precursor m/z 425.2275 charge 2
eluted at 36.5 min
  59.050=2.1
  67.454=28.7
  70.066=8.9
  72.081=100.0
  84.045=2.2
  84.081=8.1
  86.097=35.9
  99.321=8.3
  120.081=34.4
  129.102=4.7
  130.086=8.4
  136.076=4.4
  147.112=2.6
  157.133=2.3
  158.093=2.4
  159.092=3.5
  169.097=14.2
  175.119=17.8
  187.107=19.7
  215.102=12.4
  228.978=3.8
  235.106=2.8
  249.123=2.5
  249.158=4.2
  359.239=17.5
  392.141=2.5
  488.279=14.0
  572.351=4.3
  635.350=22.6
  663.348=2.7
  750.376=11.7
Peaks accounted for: 175.119 y1, 359.239 y3, 488.279 y4, 635.350 y5, 750.376 y6, 215.102 b2, 158.093 y1-NH3, 187.107 a2, 72.081 V immonium, 84.045 E-H2O immonium, 86.097 L/I immonium, 120.081 F immonium
Match: VDFEALR
Estimated probability: 99%
Molecular formula: C38H60N10O12; Intensity explained: 71%; Backbone bonds with an ion: 5 of 6; Protein's organism: Saccharomyces cerevisiae; Neutral mass: 848.440 Da

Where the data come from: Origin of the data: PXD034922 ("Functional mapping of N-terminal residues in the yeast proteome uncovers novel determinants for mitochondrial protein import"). Sample source (organism): Saccharomyces cerevisiae. The study tests whether N-terminal acetyltransferases NatA, NatB and NatC bind translating ribosomes that make specific sets of proteins, especially mitochondrial precursors for NatC. Protein A-tagged catalytic subunits (Ard1p, Nat3p, Mak3p) were immunoprecipitated by selective translating ribosome affinity purification, with an untagged strain as control. Co-purified proteins were identified by label-free LC-MS/MS in two independent experiments. Experimental condition: strain: BY4741; material: cells; genotype: ARD1-protein A tagged; treatment: bait Ard1p (NatA); extract: IgG affinity purification of translating ribosomes (sel-TRAP). Proteins were digested with trypsin. The fragmentation method was HCD, and the measurements were made on Q Exactive.